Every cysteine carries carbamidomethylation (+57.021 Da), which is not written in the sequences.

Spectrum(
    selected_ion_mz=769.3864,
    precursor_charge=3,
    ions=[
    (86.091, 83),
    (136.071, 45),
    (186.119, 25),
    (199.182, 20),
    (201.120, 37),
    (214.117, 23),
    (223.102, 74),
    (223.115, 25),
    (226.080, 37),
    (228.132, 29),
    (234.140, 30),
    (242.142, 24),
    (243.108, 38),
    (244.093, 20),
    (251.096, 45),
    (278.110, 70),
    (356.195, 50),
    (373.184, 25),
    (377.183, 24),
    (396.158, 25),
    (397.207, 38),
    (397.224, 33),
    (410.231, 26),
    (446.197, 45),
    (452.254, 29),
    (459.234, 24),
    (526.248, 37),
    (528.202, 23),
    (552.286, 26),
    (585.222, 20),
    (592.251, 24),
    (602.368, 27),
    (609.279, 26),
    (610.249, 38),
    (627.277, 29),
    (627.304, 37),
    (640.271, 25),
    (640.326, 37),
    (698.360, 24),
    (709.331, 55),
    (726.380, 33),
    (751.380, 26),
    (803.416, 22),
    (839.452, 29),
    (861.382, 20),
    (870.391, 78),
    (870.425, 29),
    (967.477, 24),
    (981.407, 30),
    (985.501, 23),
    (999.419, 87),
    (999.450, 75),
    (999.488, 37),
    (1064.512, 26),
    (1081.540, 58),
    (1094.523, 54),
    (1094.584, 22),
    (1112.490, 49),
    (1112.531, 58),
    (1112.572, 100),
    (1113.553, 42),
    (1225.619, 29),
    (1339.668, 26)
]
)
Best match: SYYNVVLQNILETENEYSK - 99%
PTMs: none | Calculated monoisotopic mass: 2305.1114 Da | Error: +11.2 ppm | Bonds covered: 9 of 18 | From protein: Rho guanine nucleotide exchange factor 7 (ARHGEF7, Q14155) | Protein's organism: Homo sapiens | Measured neutral mass: 2305.137 Da | Order not shown by the fragments: S1-N4, V6-Q8, T13-N15, Y17-K19
Ions assigned:
ion	m/z
y3+	397.207
y4+	526.248
y7+	870.391
y8+	999.419
y9+	1112.490
y10+	1225.619
b4+	528.202
b5+	627.277
b8+	967.477
b9+	1081.540
y8-H2O+	981.407
b3-H2O+	396.158
b5-NH3+	610.249
b6-NH3+	709.331
b9-NH3+	1064.512
int. YNV	377.183

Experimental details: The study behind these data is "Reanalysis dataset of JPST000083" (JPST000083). The sample was prepared from Homo sapiens. Sample conditions: strain: 414C2 induced pluripotent stem cell line; material: cells. The peptides come from proteins digested with trypsin. The peptides were measured on TripleTOF 5600.